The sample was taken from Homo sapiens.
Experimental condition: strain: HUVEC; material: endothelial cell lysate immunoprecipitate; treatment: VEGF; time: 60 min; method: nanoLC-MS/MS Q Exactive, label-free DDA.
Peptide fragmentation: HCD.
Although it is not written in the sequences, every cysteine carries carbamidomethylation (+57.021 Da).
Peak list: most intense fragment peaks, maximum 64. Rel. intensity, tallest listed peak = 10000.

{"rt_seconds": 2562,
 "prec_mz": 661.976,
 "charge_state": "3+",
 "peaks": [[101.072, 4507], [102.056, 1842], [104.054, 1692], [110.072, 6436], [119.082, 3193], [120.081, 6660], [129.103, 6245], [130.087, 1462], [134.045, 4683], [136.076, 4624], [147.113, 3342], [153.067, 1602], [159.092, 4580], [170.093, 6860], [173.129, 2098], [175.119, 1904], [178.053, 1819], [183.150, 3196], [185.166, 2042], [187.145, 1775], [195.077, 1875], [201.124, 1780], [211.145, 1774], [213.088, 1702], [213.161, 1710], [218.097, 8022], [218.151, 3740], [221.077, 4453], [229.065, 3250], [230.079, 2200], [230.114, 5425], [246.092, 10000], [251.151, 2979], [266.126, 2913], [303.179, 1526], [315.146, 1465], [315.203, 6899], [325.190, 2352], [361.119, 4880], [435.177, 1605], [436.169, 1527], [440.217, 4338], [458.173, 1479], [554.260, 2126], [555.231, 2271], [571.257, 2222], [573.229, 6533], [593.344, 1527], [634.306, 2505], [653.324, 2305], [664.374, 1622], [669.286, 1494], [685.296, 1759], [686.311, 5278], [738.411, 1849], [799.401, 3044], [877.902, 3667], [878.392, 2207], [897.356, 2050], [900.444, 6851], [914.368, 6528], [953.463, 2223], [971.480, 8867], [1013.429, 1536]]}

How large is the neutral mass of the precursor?
Taking the proton mass 1.00728 off the m/z and then multiplying by 3 gives 1982.906 Da.

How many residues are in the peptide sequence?
18 residues.

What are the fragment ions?
mz,ion
101.07,immonium Q
104.05,immonium M
110.07,immonium H
134.05,y1
183.15,internal PL-CO
211.15,internal PL
213.09,internal DP
218.10,a2
221.08,y2
229.07,b2-NH3
230.08,internal ND
246.09,b2
251.15,internal LH
266.13,internal HQ
325.19,internal PLN
361.12,b3
436.17,y4
440.22,internal DPLN
458.17,b4
554.26,internal PLNDN
571.26,b5
573.23,y5
653.32,internal PLNDNV
669.29,y6-NH3
685.30,b6
686.31,y6
799.40,y7
900.44,y8
914.37,b8
971.48,y9

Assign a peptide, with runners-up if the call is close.
NMDPLNDNVATLLHQSSD
Certainty: near certain
Close rivals: none in contention

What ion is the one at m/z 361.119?
The signal at m/z 361.119 corresponds to b3, namely the first 3 residues (NMD), charge 1+.

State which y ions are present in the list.
y1, y2, y4, y5, y6, y7, y8 and y9.

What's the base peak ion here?
Identity of m/z 246.092: b2 - the first 2 residues (NM), charge 1+.